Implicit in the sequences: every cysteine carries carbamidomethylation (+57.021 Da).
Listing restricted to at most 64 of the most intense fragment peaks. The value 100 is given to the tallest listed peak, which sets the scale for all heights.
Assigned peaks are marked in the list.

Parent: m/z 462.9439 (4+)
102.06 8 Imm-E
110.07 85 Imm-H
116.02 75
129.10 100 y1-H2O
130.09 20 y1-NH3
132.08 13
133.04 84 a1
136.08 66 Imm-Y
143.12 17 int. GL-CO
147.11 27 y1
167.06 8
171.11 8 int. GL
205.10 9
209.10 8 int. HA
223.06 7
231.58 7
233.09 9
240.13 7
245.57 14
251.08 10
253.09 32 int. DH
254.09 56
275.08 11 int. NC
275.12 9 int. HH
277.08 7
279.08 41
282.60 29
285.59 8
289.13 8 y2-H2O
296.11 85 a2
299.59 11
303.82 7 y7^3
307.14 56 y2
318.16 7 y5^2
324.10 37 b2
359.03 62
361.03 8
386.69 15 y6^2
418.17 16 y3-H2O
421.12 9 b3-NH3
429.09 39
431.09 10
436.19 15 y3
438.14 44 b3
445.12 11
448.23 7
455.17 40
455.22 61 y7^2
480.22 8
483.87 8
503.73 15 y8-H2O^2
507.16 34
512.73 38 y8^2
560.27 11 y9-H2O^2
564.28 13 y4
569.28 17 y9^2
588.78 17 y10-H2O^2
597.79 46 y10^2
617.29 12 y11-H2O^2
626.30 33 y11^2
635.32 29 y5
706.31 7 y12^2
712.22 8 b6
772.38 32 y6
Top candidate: CYNCGGLDHHAKECK
Match confidence: 99%
Formula: C74H113N25O25S3; Mass error: -2.0 ppm; Bond coverage: 13 of 14; Source protein: Protein lin-28 homolog A (LIN28A, Q9H9Z2); Protein's organism: Homo sapiens; Order not shown by the fragments: C1-Y2

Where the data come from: Organism of origin: Homo sapiens. The sample: method: strong cation exchange fractionation; extract: strong cation exchange peptide fraction; fraction: SCX fraction X. Enzyme used for proteolysis: trypsin. MS2 fragmentation method: HCD.